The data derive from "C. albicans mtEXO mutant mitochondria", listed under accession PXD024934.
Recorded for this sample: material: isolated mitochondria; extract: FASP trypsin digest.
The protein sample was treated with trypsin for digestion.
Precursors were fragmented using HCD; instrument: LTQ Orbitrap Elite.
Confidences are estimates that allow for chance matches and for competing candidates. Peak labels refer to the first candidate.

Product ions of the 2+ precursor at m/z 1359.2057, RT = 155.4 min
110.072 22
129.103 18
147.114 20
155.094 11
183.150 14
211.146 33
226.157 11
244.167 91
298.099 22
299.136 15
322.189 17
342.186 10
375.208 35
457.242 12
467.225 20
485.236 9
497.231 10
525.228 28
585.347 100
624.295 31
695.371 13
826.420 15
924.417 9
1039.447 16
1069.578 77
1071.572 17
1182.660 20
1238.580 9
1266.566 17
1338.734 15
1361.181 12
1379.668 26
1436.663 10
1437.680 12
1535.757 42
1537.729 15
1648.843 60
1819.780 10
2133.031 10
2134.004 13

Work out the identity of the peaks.
y1+ 147.114
y2+ 244.167
y3+ 375.208
y5+ 585.347
y11+ 1069.578
y12+ 1182.660
b2+ 298.099
b5+ 525.228
b6+ 624.295
b9+ 924.417
b10+ 1039.447
b12+ 1266.566
b13+ 1379.668
b15+ 1535.757
b16+ 1648.843
y1-H2O+ 129.103
y2-H2O+ 226.157
a5+ 497.231
a12+ 1238.580
internal IP-CO 183.150
internal IP 211.146
internal PGGS 299.136
internal PIM 342.186
internal PGGSSV 485.236
immonium H 110.072

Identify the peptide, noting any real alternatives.
HC[Carbamidomethyl]GGIVGGWDNLLGVIPGGSSVPIMPK 0.99

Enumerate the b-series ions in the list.
b2, b5, b6, b9, b10, b12, b13, b15 and b16.

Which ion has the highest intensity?
At m/z 585.347: y5+, corresponding to the last 5 residues (PIMPK), charge 1+.

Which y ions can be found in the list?
y1, y2, y3, y5, y11 and y12.